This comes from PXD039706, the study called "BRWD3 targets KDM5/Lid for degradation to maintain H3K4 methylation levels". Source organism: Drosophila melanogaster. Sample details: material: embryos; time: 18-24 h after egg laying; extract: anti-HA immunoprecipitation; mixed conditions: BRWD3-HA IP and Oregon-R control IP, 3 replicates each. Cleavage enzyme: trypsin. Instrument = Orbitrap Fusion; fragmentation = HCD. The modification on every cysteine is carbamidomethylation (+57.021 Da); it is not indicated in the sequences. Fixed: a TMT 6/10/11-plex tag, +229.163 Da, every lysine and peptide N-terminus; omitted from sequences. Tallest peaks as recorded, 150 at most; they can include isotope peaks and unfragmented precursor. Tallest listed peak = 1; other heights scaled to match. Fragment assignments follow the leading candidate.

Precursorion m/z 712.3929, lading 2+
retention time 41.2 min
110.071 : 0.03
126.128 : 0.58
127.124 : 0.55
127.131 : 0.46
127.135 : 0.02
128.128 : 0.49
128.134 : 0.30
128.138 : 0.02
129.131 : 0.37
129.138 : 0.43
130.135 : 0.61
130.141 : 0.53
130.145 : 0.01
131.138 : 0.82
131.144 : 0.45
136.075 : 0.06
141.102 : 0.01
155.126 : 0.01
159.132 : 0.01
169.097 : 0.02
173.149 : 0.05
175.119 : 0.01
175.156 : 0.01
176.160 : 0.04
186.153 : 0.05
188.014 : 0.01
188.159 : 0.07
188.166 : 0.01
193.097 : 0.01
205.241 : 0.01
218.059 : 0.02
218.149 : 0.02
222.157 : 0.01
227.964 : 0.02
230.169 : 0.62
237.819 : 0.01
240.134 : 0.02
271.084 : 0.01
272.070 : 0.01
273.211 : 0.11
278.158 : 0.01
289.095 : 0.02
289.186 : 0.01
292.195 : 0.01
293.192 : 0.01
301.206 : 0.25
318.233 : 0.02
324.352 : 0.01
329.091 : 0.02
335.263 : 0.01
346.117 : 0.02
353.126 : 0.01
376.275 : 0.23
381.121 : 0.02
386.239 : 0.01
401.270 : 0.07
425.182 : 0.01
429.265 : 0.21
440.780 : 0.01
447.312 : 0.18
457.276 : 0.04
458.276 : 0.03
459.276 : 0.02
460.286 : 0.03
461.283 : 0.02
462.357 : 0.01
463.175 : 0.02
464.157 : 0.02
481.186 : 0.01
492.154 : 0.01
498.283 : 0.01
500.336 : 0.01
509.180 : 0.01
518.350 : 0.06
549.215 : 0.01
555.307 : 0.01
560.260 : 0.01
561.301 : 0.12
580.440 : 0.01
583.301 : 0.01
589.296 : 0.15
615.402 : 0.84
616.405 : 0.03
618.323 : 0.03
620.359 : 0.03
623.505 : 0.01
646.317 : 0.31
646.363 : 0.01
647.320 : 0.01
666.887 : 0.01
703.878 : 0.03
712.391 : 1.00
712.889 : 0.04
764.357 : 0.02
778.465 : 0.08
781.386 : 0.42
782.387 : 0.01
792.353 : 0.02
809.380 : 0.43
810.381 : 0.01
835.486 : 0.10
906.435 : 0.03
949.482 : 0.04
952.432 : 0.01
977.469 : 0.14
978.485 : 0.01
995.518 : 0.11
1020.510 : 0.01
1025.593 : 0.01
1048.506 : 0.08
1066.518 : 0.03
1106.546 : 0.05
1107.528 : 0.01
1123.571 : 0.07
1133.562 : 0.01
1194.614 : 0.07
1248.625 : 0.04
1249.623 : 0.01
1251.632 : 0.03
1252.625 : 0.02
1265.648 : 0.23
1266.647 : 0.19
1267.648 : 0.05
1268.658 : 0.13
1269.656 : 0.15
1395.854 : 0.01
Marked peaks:
- y1, 376.275
- y2, 447.312
- y3, 518.350
- y4, 615.402
- y5, 778.465
- y6, 835.486
- y7, 995.518
- y8, 1123.571
- b1, 301.206
- b2, 429.265
- b3, 589.296
- b4, 646.317
- b5, 809.380
- b6, 906.435
- b7, 977.469
- b8, 1048.506
- y3-H2O, 500.336
- y7-NH3, 978.485
- y8-NH3, 1106.546
- b5-NH3, 792.353
- a1, 273.211
- a2, 401.270
- a3, 561.301
- a4, 618.323
- a5, 781.386
- a8, 1020.510
- parent-NH3²⁺, 703.878
- parent²⁺, 712.391
- internal PA-CO, 141.102
- internal PA, 169.097
- internal CG, 218.059
- internal PAA, 240.134
- internal QC, 289.095
- internal QCG, 346.117
- internal CGY, 381.121
- internal QCGY, 509.180
- Y immonium, 136.075
- tag ion, 230.169
- reporter ion, 126.128
- reporter ion, 127.124
- reporter ion, 127.131
- reporter ion, 127.135
- reporter ion, 128.128
- reporter ion, 128.134
- reporter ion, 128.138
- reporter ion, 129.131
- reporter ion, 129.138
- reporter ion, 130.135
- reporter ion, 130.141
- reporter ion, 130.145
- reporter ion, 131.138
- reporter ion, 131.144
- y4 M+1, 616.405
- b4 M+1, 647.320
- parent²⁺ M+1, 712.889
- a5 M+1, 782.387
- b5 M+1, 810.381
Proposed sequence: AQCGYPAAK (very high)
Molecular formula: C57[13C]8H104N14[15N]2O17S; Monoisotopic mass: 1422.7695 Da; Mass error: +1.2 ppm; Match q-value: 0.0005; Precursor neutral mass: 1422.771 Da; Stretches of unproven order: none